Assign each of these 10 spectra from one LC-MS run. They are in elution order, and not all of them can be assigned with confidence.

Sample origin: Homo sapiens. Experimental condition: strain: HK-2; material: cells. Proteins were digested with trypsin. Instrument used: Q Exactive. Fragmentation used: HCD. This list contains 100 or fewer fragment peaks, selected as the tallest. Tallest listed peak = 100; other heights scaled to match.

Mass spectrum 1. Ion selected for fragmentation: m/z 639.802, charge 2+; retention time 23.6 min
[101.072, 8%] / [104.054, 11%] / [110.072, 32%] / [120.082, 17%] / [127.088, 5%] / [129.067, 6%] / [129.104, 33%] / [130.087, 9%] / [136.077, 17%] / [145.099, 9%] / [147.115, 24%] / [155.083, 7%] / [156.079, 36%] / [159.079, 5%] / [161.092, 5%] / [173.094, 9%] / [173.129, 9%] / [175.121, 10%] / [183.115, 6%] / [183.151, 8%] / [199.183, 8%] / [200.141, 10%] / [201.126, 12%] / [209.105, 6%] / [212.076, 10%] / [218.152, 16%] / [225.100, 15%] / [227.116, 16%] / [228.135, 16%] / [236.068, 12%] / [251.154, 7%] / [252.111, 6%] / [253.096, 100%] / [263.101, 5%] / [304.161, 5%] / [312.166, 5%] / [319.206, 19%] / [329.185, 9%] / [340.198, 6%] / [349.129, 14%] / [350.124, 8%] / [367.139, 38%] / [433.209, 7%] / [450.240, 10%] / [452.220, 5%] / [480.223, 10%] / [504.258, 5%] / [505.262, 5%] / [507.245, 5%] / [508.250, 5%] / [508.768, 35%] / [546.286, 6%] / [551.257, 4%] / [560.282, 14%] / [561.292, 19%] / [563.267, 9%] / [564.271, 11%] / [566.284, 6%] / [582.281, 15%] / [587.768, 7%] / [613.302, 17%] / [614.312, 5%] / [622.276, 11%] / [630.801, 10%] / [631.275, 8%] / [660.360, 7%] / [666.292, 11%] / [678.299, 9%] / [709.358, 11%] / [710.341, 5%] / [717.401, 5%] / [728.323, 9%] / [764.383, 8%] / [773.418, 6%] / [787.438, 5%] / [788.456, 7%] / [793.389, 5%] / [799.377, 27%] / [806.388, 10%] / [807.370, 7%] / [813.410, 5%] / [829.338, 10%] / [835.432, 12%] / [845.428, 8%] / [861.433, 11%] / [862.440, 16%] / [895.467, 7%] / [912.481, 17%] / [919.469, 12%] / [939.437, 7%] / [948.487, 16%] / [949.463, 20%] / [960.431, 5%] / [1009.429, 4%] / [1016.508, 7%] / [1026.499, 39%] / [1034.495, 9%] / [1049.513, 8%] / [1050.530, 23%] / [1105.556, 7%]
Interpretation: DHNIADYMTAK - 99%
Modified residues: none
Molecular formula: C54H83N15O19S
Share of listed intensity explained: 42%
Observed mass: 1277.589 Da
Fragment assignments: 104.054 -> immonium M; 110.072 -> immonium H; 129.104 -> y1-H2O; 130.087 -> y1-NH3; 136.077 -> immonium Y; 147.115 -> y1; 200.141 -> y2-H2O; 201.126 -> y2-NH3; 218.152 -> y2; 225.100 -> a2; 253.096 -> b2; 349.129 -> b3-H2O; 367.139 -> b3; 433.209 -> y4-NH3; 450.240 -> y4; 480.223 -> b4; 551.257 -> b5; 582.281 -> y10++; 613.302 -> y5; 630.801 -> prec-H2O++; 631.275 -> prec-NH3++; 666.292 -> b6; 728.323 -> y6; 799.377 -> y7; 829.338 -> b7; 1026.499 -> y9

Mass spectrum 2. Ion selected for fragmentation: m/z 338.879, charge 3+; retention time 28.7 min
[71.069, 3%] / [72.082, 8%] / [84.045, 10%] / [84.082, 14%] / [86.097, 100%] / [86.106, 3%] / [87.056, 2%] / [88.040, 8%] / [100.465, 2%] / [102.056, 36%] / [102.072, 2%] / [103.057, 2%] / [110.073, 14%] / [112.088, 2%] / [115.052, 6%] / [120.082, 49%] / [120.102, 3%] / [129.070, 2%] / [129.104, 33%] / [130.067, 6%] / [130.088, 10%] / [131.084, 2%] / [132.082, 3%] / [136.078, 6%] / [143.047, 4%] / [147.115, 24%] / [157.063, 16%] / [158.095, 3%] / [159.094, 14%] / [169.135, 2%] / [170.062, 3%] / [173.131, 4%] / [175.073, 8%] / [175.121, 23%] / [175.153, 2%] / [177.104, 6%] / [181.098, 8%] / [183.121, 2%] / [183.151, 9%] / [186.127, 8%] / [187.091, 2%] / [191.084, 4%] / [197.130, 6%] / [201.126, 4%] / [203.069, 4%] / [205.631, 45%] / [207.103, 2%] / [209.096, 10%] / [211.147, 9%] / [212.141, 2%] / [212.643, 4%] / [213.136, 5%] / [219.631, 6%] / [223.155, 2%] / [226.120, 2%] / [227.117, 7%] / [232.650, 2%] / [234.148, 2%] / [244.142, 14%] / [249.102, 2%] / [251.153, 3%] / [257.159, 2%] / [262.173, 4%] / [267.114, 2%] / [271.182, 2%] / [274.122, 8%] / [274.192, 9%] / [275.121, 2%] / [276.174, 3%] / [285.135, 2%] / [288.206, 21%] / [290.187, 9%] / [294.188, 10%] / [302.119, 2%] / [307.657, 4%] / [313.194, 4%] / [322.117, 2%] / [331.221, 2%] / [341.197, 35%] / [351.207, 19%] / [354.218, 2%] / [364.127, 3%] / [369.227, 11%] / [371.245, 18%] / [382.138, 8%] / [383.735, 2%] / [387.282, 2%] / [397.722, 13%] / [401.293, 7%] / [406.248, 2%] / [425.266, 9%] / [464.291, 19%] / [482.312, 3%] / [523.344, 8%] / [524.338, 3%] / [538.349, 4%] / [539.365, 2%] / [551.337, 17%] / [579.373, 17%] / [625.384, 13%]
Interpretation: SRPPLLGFK - 95%
Modified residues: none
Molecular formula: C48H79N13O11
Share of listed intensity explained: 41%
Observed mass: 1013.615 Da
Fragment assignments: 84.082 -> immonium K-NH3; 86.097 -> immonium L/I; 112.088 -> immonium R-NH3; 120.082 -> immonium F; 129.104 -> y1-H2O; 130.088 -> y1-NH3; 147.115 -> y1; 219.631 -> b4++; 227.117 -> b2-NH3; 232.650 -> y4++; 244.142 -> b2; 276.174 -> b5++; 294.188 -> y2; 341.197 -> b3; 351.207 -> y3; 464.291 -> y4; 523.344 -> a5; 551.337 -> b5

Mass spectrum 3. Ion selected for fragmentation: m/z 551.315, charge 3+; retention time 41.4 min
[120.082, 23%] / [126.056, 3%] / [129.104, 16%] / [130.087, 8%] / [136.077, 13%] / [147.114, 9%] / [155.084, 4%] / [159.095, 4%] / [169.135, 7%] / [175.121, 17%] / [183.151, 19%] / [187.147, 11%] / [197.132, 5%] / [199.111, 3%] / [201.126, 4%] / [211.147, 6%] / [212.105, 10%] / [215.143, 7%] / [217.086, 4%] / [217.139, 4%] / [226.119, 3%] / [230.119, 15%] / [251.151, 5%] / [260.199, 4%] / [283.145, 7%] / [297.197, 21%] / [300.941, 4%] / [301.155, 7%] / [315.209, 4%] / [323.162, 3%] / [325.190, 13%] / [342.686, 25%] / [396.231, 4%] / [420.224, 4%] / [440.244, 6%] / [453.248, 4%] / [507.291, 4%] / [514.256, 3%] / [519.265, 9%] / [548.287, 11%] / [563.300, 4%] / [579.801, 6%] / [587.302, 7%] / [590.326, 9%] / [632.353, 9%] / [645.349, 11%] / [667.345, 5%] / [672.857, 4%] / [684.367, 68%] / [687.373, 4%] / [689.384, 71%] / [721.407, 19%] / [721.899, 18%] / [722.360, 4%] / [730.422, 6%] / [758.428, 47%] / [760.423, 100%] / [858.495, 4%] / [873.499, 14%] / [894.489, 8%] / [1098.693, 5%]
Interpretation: LPPPQGPAPIPFQHR - 99%
Modified residues: none
Molecular formula: C78H118N22O18
Share of listed intensity explained: 39%
Observed mass: 1650.923 Da
Fragment assignments: 120.082 -> immonium F; 175.121 -> y1; 183.151 -> a2; 211.147 -> b2; 212.105 -> y3-NH3++; 226.119 -> internal GPA; 283.145 -> internal PQG; 342.686 -> y5++; 440.244 -> y3; 548.287 -> internal PPQGPA; 587.302 -> y4; 590.326 -> b6; 667.345 -> y5-NH3; 672.857 -> y12++; 684.367 -> y5; 687.373 -> b7; 721.407 -> y13++; 758.428 -> b8; 894.489 -> y7

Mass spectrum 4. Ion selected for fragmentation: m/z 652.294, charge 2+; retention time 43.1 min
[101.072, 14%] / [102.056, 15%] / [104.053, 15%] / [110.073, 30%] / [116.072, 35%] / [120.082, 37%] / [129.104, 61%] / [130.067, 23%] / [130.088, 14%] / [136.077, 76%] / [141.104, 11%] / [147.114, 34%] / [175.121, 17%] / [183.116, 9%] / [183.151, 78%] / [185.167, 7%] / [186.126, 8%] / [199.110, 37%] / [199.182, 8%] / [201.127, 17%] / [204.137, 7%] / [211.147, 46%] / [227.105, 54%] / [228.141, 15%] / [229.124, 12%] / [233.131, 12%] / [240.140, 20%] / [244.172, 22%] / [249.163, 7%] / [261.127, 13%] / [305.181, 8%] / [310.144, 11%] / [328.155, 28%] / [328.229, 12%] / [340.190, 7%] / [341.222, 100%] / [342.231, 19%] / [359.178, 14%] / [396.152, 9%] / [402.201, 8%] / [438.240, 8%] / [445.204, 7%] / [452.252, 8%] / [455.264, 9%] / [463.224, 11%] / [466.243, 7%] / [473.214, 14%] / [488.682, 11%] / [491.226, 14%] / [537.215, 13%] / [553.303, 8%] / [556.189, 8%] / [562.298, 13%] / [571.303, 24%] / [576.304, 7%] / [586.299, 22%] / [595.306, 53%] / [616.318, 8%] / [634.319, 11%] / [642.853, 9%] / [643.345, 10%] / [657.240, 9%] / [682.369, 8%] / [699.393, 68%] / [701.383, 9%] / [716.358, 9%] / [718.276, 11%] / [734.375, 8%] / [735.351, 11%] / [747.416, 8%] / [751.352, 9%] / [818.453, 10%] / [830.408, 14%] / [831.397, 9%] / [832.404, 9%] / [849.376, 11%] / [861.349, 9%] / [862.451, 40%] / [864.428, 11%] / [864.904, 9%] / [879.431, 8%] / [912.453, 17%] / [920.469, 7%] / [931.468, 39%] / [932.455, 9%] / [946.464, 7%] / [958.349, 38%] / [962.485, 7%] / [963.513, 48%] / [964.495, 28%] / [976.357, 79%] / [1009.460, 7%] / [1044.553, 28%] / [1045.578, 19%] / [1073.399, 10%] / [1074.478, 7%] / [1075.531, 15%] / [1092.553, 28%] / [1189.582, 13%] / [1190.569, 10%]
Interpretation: EEHC[+57.0215]TFGDPIV - 55%
Observed mass: 1302.573 Da
Fragment assignments: 102.056 -> a1; 110.073 -> immonium H; 120.082 -> immonium F; 328.229 -> y3; 396.152 -> b3; 488.682 -> b8++; 537.215 -> b9++; 556.189 -> b4; 657.240 -> b5; 958.349 -> b8-H2O; 976.357 -> b8; 1073.399 -> b9

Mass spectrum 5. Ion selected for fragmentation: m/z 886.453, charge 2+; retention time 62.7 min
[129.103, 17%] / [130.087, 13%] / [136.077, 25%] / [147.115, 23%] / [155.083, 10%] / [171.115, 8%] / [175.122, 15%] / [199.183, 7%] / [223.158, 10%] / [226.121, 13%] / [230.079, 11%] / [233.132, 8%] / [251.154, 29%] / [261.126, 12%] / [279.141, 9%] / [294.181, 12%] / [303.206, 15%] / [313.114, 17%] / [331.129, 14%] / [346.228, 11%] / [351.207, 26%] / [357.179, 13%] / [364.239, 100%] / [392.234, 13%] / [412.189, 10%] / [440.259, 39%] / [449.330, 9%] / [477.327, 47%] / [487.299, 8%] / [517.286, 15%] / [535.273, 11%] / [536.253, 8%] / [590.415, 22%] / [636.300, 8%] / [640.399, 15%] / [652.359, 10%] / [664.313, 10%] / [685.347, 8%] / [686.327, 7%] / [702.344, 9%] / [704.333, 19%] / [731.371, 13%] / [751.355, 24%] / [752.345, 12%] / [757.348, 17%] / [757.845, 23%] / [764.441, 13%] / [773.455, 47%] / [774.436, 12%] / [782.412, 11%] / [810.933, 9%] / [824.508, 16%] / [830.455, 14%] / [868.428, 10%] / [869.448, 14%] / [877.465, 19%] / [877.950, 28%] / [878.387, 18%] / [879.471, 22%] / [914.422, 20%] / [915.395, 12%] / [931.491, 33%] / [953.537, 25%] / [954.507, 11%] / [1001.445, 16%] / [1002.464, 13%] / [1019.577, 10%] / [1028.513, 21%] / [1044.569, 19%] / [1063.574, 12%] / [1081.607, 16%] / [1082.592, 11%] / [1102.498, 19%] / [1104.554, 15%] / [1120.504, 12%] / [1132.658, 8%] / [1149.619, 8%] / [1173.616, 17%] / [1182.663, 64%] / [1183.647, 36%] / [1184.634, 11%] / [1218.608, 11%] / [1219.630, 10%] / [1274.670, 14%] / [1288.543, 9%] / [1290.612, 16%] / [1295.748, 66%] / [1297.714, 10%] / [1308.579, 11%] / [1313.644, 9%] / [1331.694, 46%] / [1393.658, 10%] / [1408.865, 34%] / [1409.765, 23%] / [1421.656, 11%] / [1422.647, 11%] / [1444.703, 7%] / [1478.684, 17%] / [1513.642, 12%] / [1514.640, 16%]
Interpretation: RPGEFEQFESTIGFK - 45%
Observed mass: 1770.891 Da
Fragment assignments: 129.103 -> y1-H2O; 130.087 -> y1-NH3; 147.115 -> y1; 294.181 -> y2; 351.207 -> y3; 652.359 -> y6; 702.344 -> b12-H2O++; 751.355 -> y13-NH3++; 1102.498 -> b9-H2O; 1120.504 -> b9; 1308.579 -> b11; 1421.656 -> b12; 1422.647 -> b12 iso1; 1478.684 -> b13

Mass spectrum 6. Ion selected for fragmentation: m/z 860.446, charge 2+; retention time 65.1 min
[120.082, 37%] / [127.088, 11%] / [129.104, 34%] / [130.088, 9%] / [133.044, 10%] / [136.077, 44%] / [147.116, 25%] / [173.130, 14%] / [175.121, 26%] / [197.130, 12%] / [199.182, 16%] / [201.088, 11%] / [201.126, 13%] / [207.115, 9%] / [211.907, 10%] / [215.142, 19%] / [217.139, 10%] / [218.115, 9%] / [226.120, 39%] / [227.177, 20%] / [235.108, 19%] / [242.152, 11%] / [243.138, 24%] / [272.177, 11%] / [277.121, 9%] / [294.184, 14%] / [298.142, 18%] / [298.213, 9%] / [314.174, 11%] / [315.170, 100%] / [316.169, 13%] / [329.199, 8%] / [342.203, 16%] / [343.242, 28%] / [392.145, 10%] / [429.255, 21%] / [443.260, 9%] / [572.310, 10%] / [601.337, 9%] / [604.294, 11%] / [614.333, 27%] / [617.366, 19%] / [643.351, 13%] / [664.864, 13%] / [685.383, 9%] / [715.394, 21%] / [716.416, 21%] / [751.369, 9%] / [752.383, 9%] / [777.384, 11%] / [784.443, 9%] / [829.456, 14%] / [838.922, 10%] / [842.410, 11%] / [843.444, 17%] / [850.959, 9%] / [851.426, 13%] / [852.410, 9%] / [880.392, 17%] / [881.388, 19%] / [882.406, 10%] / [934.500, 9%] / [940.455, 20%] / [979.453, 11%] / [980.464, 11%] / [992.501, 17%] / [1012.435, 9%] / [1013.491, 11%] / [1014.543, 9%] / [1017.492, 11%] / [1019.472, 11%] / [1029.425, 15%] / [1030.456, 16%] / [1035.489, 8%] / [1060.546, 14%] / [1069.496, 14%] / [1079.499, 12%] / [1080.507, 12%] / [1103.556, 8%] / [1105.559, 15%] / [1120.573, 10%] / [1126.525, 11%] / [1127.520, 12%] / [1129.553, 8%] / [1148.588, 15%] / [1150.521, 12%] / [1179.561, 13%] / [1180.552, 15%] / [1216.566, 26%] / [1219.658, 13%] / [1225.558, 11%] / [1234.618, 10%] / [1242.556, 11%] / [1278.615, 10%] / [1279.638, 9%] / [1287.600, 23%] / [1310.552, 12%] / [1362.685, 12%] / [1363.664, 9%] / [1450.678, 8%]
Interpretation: FEDPK[+43.0058]FEVIEKPQA - 90%
Modified residues: carbamylation on K5
Molecular formula: C79H118N18O25
Share of listed intensity explained: 18%
Observed mass: 1718.877 Da
Fragment assignments: 120.082 -> immonium F; 201.088 -> y2-NH3; 218.115 -> y2; 277.121 -> b2; 298.142 -> y3-NH3; 315.170 -> y3; 392.145 -> b3; 443.260 -> y4; 572.310 -> y5; 664.864 -> y11++; 685.383 -> y6; 784.443 -> y7; 851.426 -> prec-H2O++; 1035.489 -> b8

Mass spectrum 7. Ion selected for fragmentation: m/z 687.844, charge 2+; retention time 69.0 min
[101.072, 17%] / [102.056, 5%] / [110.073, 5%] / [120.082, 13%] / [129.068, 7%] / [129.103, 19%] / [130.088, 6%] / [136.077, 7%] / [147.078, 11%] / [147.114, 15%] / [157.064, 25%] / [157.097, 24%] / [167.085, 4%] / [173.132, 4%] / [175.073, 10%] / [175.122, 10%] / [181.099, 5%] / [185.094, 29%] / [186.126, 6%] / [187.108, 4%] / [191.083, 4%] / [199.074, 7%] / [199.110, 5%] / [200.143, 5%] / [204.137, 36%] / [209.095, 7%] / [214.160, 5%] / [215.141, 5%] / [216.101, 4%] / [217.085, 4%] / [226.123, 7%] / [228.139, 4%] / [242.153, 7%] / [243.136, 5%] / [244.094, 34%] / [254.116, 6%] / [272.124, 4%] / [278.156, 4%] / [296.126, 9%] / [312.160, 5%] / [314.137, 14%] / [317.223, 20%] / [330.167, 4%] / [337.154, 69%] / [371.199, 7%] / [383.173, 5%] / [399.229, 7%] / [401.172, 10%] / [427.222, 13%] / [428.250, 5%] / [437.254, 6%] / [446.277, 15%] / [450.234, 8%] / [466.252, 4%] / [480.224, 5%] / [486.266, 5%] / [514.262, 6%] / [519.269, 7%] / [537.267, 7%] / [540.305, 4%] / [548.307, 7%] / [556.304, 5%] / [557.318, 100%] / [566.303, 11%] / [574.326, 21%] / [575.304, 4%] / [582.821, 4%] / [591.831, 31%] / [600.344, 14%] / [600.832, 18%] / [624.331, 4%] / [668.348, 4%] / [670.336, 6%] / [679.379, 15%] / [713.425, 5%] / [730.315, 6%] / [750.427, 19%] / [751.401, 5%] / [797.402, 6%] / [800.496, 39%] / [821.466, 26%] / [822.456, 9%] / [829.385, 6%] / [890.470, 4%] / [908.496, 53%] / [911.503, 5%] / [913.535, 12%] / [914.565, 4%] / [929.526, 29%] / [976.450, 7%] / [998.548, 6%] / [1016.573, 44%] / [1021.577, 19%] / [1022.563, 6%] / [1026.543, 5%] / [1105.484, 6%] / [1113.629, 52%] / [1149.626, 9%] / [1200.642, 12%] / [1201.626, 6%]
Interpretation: GVIEFVSYSDMK - 90%
Modified residues: none
Molecular formula: C62H95N13O20S
Share of listed intensity explained: 10%
Observed mass: 1373.673 Da
Fragment assignments: 102.056 -> immonium E; 120.082 -> immonium F; 129.103 -> a2; 130.088 -> y1-NH3; 136.077 -> immonium Y; 147.114 -> y1; 157.097 -> b2; 278.156 -> y2; 399.229 -> b4; 480.224 -> y4; 730.315 -> y6; 829.385 -> y7; 976.450 -> y8; 1105.484 -> y9

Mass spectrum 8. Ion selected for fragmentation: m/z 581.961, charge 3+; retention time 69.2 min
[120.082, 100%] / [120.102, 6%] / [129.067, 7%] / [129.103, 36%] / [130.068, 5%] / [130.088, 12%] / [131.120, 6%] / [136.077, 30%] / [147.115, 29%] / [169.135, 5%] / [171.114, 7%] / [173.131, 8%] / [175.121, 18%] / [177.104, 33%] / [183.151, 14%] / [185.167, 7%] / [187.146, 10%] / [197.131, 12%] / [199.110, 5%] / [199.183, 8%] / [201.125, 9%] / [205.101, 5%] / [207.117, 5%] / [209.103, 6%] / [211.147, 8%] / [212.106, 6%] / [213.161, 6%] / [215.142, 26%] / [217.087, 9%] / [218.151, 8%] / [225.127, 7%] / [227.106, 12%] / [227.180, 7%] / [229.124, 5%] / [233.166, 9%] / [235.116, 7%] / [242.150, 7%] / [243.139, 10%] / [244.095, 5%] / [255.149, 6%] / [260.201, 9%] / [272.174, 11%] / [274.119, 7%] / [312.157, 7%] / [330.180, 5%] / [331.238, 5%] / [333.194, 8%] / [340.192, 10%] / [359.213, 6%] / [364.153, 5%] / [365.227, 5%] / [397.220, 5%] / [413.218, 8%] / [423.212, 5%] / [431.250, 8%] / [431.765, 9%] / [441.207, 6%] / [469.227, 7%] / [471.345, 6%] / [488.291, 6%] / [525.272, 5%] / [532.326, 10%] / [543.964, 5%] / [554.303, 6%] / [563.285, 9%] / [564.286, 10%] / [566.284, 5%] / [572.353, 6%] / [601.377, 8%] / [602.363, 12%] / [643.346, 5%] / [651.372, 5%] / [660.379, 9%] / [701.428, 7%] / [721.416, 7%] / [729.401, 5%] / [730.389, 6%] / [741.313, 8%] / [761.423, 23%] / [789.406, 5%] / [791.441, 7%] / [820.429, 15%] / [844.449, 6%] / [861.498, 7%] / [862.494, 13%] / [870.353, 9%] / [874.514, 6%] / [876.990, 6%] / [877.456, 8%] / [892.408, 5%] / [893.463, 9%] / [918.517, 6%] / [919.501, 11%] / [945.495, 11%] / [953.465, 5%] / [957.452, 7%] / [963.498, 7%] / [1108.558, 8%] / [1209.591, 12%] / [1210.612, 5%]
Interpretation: HPDYNNELTQFLPR - 80%
Observed mass: 1742.861 Da
Fragment assignments: 120.082 -> immonium F; 136.077 -> immonium Y; 175.121 -> y1; 235.116 -> b2; 255.149 -> y2-NH3; 272.174 -> y2; 532.326 -> y4; 643.346 -> y5-NH3; 660.379 -> y5; 761.423 -> y6; 870.353 -> b7; 874.514 -> y7

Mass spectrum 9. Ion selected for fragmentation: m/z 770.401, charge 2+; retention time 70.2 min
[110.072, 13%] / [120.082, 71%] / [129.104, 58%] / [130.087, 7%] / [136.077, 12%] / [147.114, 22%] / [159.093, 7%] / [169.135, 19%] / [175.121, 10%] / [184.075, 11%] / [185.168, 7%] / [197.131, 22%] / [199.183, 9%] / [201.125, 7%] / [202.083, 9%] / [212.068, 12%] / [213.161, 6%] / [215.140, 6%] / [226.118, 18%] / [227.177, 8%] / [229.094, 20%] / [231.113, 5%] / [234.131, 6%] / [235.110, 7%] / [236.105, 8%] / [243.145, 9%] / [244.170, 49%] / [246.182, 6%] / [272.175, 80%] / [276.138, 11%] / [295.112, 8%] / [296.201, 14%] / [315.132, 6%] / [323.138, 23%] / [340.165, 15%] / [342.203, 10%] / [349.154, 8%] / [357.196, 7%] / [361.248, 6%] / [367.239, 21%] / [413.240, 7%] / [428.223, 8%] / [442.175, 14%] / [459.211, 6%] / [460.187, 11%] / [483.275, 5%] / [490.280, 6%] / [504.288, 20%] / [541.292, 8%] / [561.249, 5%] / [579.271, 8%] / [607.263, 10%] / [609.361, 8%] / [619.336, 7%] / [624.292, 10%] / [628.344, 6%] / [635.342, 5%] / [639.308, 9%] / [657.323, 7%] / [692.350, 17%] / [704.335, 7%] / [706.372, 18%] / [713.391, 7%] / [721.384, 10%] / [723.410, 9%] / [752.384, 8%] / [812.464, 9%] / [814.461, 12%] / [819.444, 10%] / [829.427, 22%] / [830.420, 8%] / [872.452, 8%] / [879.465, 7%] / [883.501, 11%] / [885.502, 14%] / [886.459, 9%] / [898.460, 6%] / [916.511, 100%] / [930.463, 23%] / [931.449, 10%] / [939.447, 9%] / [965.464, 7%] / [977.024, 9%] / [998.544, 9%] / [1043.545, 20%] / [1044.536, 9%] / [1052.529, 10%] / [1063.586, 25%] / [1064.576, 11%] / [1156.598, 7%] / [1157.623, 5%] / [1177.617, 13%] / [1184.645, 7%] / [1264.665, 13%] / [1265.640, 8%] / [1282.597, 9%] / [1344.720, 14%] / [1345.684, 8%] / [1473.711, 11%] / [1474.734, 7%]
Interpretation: GAFSNFPISEETIK - 99%
Modified residues: none
Molecular formula: C70H106N16O23
Share of listed intensity explained: 30%
Observed mass: 1538.787 Da
Fragment assignments: 120.082 -> immonium F; 129.104 -> y1-H2O; 130.087 -> y1-NH3; 147.114 -> y1; 276.138 -> b3; 349.154 -> internal FSN; 361.248 -> y3; 459.211 -> b5-H2O; 460.187 -> b5-NH3; 607.263 -> b6-NH3; 619.336 -> y5; 624.292 -> b6; 706.372 -> y6; 819.444 -> y7; 916.511 -> y8; 1063.586 -> y9; 1177.617 -> y10; 1264.665 -> y11

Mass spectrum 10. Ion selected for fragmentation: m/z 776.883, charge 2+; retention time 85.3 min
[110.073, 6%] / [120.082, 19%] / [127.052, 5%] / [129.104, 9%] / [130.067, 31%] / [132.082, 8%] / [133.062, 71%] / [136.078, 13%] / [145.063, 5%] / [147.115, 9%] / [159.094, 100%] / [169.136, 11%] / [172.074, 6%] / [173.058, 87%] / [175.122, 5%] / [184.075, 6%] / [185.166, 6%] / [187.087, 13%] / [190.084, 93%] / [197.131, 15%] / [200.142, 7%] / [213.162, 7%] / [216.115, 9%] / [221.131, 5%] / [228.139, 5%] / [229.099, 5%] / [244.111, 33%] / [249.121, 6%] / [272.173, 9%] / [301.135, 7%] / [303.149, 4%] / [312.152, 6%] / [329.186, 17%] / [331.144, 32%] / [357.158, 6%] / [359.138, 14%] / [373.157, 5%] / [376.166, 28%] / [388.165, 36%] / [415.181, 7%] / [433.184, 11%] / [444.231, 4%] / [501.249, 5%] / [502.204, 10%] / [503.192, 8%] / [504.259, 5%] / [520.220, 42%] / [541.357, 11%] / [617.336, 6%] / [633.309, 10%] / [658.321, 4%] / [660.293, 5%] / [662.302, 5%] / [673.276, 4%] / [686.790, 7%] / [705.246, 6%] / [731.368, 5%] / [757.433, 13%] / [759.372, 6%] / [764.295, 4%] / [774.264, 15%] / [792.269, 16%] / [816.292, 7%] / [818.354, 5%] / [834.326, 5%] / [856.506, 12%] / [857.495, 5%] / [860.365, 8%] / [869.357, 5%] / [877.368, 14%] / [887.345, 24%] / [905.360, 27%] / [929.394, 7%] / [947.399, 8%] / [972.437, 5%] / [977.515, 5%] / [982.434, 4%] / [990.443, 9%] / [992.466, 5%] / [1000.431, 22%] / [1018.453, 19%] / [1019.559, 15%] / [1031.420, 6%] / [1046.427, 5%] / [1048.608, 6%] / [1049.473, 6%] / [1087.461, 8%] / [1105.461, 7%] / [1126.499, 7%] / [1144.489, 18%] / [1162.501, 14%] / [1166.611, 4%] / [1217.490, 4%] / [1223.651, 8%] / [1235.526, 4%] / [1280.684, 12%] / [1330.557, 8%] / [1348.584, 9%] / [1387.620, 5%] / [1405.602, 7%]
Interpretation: IVQEFYDPMTPVN - 75%
Observed mass: 1551.751 Da
Fragment assignments: 120.082 -> immonium F; 133.062 -> y1; 136.078 -> immonium Y; 185.166 -> a2; 213.162 -> b2; 329.186 -> y3; 617.336 -> b5